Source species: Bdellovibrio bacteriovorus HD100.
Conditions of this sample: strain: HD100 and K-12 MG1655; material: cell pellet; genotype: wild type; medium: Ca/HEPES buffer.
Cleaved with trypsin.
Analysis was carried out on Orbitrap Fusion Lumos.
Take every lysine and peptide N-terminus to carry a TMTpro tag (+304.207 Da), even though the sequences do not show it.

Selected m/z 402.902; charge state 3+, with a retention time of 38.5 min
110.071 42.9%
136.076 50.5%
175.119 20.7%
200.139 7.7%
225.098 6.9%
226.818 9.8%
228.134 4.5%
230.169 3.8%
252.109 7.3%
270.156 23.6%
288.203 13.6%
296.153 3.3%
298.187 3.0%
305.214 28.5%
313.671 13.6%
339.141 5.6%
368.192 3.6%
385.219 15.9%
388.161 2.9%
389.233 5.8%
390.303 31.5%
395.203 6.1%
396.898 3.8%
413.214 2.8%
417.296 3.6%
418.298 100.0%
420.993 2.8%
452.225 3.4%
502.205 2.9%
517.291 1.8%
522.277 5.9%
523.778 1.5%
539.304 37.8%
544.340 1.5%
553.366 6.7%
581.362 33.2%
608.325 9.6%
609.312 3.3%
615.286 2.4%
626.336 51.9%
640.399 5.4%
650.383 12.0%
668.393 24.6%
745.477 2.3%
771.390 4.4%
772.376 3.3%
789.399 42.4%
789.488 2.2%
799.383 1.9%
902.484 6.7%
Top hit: LYSHNIR, probability 0.99
Formula: C48[13C]7H88N14[15N]2O14
Calculated mass: 1205.6841 Da
Explained intensity: 91%
Source protein: adenosine deaminase (add, Q6MHR4)
Taxon: Bdellovibrio bacteriovorus
Observed mass: 1205.684 Da
Stretches of unproven order: H4-N5
Peaks accounted for: 110.071 (imm. H), 136.076 (imm. Y), 175.119 (y1), 200.139 (int. NI-CO), 225.098 (int. SH), 228.134 (int. NI), 252.109 (int. HN), 270.156 (y4++), 288.203 (y2), 305.214 (whole tag), 313.671 (y5++), 339.141 (int. SHN), 385.219 (y3-NH3), 388.161 (int. YSH), 390.303 (a1), 395.203 (y6++), 396.898 (prec-H2O+++), 418.298 (b1), 452.225 (int. SHNI), 502.205 (int. YSHN), 522.277 (y4-NH3), 539.304 (y4), 553.366 (a2), 581.362 (b2), 608.325 (y5-H2O), 609.312 (y5-NH3), 626.336 (y5), 640.399 (a3), 650.383 (b3-H2O), 668.393 (b3), 771.390 (y6-H2O), 772.376 (y6-NH3), 789.399 (y6)